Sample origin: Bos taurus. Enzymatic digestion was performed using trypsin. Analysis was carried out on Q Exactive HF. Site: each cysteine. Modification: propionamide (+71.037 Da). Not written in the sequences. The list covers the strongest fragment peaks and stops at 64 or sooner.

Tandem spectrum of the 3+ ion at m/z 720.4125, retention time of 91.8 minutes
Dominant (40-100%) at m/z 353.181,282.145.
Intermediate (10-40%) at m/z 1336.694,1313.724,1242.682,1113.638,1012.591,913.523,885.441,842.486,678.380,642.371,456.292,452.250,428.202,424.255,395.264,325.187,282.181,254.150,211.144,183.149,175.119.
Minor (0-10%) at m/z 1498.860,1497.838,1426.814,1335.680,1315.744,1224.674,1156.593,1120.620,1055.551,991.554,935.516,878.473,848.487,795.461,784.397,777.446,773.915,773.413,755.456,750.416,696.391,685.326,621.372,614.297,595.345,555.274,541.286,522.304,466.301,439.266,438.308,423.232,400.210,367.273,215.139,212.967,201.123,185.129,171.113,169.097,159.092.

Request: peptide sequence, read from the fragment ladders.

Precursor m/z = 720.4125, charge = 3+, neutral mass = 2158.216 Da.

y-ion series, C-terminus onward, starting at 19.018 (water plus a proton):
y1 175.119: +156.101 = R
y? 456.292: +281.173 = a gap of unknown composition
y? 642.371: +186.079 = W
y? 755.456: +113.085 = L/I
y? 842.486: +87.030 = S
y? 913.523: +71.037 = A
y? 1012.591: +99.068 = V
y? 1113.638: +101.047 = T
y? 1242.682: +129.044 = E
y? 1313.724: +71.042 = A
y? 1426.814: +113.090 = L/I
y? 1497.838: +71.024 = A
Step from the final y ion to the whole peptide (MH+): 661.38 = a gap of unknown composition

b series from the N-terminal end, starting value H+ (1.007):
b? 282.145: +281.138 = a gap of unknown composition
b? 353.181: +71.036 = A
b? 452.250: +99.069 = V

Joining the ladders at b 452.250 and y 1497.838: 210.14 = a gap, perhaps L/I + P

These steps get as far as (281.138 Da)AV(210.14 Da)ALAETVASLW(281.173 Da)R, leaving the gaps open. Read L as L or I.

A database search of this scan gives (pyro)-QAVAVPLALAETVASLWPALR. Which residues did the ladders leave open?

Gap 281.138 -> (pyro)-QAV (281.138)
Gap 210.14 -> PL (210.137)
Gap 281.173 -> PAL (281.174)
Total: 2158.215 Da calculated, 2158.216 Da from the precursor.

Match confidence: confident
Assigned peaks:
- b4, 353.181
- b3, 282.145
- y8, 913.523
- y5, 642.371
- int. PLA, 282.181
- y4, 456.292
- y7, 842.486
- int. PL-CO, 183.149
- a4, 325.187
- int. PL, 211.144
- a3, 254.150
- y12, 1313.724
- y11, 1242.682
- a5, 424.255
- y10, 1113.638
- y1, 175.119
- int. PLAL, 395.264
- b5, 452.250
- y9, 1012.591
- int. PLALAE, 595.345
- int. AV, 171.113
- y6, 755.456
- int. PLALA, 466.301
- y14, 1497.838
- y13, 1426.814
- y4-NH3, 439.266
- int. PA, 169.097
- imm(W), 159.092
- y11-H2O, 1224.674
- int. LA, 185.129
- int. TV, 201.123